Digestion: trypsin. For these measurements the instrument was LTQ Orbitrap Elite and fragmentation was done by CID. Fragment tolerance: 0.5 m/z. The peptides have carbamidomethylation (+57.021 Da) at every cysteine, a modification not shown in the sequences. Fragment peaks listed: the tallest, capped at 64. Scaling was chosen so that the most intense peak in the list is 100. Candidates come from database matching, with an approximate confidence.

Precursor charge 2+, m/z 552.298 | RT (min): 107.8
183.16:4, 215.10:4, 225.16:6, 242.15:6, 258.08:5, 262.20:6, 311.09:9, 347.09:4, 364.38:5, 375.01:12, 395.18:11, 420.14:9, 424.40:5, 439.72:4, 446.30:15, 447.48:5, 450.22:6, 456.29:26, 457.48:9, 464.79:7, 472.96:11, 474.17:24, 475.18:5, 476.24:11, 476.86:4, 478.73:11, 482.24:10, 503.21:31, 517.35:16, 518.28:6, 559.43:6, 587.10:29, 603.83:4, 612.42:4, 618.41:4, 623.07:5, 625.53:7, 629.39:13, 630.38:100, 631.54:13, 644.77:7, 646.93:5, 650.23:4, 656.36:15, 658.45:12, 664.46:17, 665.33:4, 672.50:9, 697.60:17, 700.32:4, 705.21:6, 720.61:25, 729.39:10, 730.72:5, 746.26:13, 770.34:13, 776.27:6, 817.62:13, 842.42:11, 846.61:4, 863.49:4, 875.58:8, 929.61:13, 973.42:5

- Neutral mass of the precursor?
  1102.581 Da. Working: subtract the proton mass 1.00728 from the m/z, then multiply by 2.

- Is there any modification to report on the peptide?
  Yes, the peptide has formylation on the N-terminus.

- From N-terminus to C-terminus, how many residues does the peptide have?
  10 residues.

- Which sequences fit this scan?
  - (fo)-MNTVIAALSR 85%
- anything else 15%

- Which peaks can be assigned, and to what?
  y2 at 262.20; a3 at 347.09; b3 or y3 at 375.01; y4 at 446.30; y4 M+1 at 447.48; b4-H2O at 456.29; b4-H2O M+1 at 457.48; y9^2+ at 472.96; b4 at 474.17; b4 M+1 at 475.18; y5 at 517.35; y5 M+1 at 518.28; b5 at 587.10; y6-H2O at 612.42; y6 at 630.38; y6 M+1 at 631.54; b6 at 658.45; b7 or y7 at 729.39; b8 at 842.42; b9 at 929.61

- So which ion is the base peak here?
  The ion y6 gives the peak at m/z 630.38; it corresponds to the last 6 residues (IAALSR), charge 1+.

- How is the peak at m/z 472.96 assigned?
  m/z 472.96 is y9^2+: the last 9 residues (NTVIAALSR), charge 2+.

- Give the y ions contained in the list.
  y2, y4, y5, y6 and y9.

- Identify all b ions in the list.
  b4, b5, b6, b8 and b9.